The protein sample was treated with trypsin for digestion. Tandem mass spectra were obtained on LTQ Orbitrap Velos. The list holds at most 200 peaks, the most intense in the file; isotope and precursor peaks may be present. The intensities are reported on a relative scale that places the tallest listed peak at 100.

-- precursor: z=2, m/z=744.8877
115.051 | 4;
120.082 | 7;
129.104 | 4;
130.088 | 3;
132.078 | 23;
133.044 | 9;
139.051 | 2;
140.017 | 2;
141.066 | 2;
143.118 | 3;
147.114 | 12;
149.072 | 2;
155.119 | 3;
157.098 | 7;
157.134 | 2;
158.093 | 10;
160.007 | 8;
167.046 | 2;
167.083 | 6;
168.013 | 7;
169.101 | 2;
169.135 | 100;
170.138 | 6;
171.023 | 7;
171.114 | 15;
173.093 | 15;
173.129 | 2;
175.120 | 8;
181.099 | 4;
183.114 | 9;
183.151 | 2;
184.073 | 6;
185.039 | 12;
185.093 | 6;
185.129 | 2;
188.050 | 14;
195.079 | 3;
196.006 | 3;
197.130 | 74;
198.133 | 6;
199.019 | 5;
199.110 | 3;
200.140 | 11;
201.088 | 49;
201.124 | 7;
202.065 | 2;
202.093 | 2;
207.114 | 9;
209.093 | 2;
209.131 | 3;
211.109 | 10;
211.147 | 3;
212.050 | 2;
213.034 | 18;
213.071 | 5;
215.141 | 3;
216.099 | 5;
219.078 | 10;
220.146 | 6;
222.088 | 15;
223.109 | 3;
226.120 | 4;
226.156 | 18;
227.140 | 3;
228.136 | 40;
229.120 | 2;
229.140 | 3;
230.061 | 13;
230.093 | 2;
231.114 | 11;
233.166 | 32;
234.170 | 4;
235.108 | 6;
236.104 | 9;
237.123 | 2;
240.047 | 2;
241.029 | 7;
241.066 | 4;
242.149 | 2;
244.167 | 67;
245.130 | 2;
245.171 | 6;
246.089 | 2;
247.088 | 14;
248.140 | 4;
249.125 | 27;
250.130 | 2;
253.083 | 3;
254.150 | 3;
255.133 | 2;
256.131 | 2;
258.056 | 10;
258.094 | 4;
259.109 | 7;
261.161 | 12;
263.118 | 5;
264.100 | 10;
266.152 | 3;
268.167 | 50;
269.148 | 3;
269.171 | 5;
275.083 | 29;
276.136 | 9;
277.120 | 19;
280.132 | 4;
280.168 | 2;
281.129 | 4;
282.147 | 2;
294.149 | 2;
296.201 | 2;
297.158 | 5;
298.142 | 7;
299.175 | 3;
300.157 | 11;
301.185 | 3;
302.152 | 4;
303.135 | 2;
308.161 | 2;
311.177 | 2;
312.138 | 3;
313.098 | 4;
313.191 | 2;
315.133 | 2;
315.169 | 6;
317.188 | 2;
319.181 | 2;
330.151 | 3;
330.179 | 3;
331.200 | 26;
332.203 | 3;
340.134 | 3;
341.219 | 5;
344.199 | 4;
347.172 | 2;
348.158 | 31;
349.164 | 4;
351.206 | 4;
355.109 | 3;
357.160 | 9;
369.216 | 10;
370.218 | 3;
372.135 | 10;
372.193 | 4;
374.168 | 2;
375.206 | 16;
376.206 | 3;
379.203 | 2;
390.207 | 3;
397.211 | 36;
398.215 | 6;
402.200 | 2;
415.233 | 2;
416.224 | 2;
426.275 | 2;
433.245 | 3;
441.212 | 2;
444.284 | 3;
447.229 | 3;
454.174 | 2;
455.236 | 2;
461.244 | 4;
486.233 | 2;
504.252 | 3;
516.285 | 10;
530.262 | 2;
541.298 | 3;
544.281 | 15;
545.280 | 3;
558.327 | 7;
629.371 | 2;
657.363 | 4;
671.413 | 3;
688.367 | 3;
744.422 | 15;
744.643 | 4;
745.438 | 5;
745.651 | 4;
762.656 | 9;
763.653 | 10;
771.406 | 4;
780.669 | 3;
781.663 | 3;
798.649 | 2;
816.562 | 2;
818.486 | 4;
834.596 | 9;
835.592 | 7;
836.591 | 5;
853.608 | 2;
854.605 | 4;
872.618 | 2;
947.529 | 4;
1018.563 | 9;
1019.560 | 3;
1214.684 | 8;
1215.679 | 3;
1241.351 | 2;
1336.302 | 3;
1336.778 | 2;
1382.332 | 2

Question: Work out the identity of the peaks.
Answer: y1 +K (147.11), y2 +P (244.17), y3 +S (331.20), y4 +L (444.28), y5 +N (558.33), y6 +I (671.41), y7 +F (818.49), y8 +E (947.53), y9 +A (1018.56), y11 +PV (1214.68), b2 +NC[+57.0215] (275.08), b3 +P (372.14), y1-H2O (129.10), y1-NH3 (130.09), y2-H2O (226.16), y2-NH3 (227.14), y3-H2O (313.19), y4-H2O (426.28), y5-NH3 (541.30), b2-NH3 (258.06), b3-NH3 (355.11), b4-NH3 (454.17), a2 (247.09), imm(F) (120.08), imm(C(cam)) (133.04), y2 isotope (245.17), y3 isotope (332.20), y9 isotope (1019.56), y11 isotope (1215.68)

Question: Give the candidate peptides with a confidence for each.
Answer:
- NC[+57.0215]PVAEFINLSPK [confident, 99%]

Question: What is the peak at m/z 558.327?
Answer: The ion y5 gives the peak at m/z 558.327; it corresponds to the last 5 residues (NLSPK), charge 1+.